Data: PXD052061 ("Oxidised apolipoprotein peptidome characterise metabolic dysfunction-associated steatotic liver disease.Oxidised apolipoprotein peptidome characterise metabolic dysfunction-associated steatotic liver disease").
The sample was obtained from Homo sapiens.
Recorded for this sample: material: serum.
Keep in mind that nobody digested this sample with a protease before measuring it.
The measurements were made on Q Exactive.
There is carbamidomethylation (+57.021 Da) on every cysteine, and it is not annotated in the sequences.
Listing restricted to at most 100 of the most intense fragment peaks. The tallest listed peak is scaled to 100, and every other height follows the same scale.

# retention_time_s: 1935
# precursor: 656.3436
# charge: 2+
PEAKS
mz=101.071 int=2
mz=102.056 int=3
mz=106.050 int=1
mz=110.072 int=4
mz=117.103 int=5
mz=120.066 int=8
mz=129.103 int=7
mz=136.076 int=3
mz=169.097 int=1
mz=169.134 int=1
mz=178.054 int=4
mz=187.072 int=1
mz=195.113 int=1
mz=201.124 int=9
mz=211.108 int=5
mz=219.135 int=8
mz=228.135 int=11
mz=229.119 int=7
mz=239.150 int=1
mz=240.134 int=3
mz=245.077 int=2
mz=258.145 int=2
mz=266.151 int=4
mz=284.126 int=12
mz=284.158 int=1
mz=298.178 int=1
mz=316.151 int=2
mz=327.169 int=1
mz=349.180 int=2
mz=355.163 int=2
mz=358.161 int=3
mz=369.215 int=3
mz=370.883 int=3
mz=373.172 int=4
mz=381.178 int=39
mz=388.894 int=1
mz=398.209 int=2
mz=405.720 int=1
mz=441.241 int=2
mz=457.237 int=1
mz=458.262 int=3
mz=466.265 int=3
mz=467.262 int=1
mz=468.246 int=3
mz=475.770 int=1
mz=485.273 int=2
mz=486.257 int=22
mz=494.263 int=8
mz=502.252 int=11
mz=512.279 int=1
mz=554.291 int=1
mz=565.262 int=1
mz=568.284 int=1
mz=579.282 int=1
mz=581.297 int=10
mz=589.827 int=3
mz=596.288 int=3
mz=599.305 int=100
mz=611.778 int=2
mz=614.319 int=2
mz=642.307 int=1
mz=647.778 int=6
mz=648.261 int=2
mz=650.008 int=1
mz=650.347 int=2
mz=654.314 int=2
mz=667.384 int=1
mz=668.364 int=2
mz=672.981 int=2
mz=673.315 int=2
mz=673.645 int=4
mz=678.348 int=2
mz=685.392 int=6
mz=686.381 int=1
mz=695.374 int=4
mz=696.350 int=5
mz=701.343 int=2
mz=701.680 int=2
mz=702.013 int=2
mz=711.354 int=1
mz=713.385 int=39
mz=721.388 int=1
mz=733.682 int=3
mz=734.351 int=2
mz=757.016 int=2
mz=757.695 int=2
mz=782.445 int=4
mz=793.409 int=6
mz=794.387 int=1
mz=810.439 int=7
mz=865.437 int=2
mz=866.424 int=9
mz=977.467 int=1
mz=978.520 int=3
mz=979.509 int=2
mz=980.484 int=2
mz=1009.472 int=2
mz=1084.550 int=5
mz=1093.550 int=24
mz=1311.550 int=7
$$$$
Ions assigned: 106.050 (y1 +S), 219.135 (y2 +L), 502.252 (y5 +PAD), 599.305 (y6 +P), 1084.550 (y10), 228.135 (b2 +VQ), 485.273 (b4 +KE), 713.385 (b6 +DI), 810.439 (b7 +P), 405.720 (b7^2), 978.520 (b9 +PA), 1093.550 (b10 +D), 201.124 (y2-H2O), 316.151 (y3-H2O), 581.297 (y6-H2O), 211.108 (b2-NH3), 467.262 (b4-H2O), 468.246 (b4-NH3), 695.374 (b6-H2O), 696.350 (b6-NH3), 793.409 (b7-NH3), 685.392 (a6), 782.445 (a7), 169.097 (int(PA)), 187.072 (int(AD)), 195.113 (int(PP)), 229.119 (int(DI)), 240.134 (int(KE-H2O)), 245.077 (int(ED)), 258.145 (int(KE)), 266.151 (int(PPA)), 284.126 (int(PAD)), 355.163 (int(KED-H2O)), 358.161 (int(EDI)), 373.172 (int(KED)), 381.178 (int(PPAD)), 486.257 (int(KEDI)), 494.263 (int(PPADL)), 101.071 (imm. Q), 102.056 (imm. E)
Candidates, best first: {"VQKEDIPPADLS": "99%"}
Chemical formula: C57H94N14O21; Mass error: +0.6 ppm; Bond coverage: 7 of 11; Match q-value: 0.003; Taxon: Homo sapiens; Precursor neutral mass: 1310.673 Da; Order taken from the database: V1-Q2, K3-E4, D5-I6, P8-A9